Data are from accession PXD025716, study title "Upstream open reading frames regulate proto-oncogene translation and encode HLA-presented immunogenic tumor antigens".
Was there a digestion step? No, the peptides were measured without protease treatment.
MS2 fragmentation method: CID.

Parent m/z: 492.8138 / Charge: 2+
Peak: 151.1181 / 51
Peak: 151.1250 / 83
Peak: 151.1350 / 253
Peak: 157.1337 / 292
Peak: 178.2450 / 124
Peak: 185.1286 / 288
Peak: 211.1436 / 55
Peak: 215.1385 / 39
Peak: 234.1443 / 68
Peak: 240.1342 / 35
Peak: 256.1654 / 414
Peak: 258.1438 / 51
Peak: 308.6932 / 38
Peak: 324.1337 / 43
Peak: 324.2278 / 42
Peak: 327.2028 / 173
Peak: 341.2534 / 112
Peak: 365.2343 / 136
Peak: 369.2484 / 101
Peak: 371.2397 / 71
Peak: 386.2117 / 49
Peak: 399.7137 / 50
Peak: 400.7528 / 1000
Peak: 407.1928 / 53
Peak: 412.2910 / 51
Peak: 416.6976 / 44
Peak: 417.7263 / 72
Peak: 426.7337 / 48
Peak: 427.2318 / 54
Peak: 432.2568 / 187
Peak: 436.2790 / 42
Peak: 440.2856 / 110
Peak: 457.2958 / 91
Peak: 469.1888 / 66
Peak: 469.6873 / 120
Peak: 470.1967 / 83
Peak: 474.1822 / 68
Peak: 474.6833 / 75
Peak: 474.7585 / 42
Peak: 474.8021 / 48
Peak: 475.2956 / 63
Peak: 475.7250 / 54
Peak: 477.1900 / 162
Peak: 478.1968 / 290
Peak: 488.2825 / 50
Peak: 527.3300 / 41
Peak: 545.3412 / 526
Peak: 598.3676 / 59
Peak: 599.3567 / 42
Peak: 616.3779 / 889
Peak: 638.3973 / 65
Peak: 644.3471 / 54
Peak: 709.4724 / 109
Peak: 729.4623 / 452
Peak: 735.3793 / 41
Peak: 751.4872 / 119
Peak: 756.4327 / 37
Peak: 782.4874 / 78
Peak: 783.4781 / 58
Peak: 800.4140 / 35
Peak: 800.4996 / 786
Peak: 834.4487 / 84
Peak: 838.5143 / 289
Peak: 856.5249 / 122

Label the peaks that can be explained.
157.1337 a2 | 185.1286 b2 | 256.1654 b3 | 258.1438 y2-18 | 308.6932 y5^2 | 341.2534 a4 | 365.2343 y6^2 | 369.2484 b4 | 400.7528 y7^2 | 412.2910 a5 | 432.2568 y3 | 440.2856 b5 | 457.2958 y8^2 | 527.3300 y4-18 | 545.3412 y4 | 598.3676 y5-18 | 599.3567 y5-17 | 616.3779 y5 | 709.4724 b7 | 729.4623 y6 | 782.4874 y7-18 | 783.4781 y7-17 | 800.4996 y7 | 838.5143 b8

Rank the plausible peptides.
#1 AIALALREK (confidence 99%)

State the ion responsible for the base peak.
The peak at m/z 400.7528 is assigned to y7^2, which represents the last 7 residues (ALALREK), charge 2+.

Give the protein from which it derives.
Exosome RNA helicase MTR4 (MTREX, P42285), residues 174 to 182.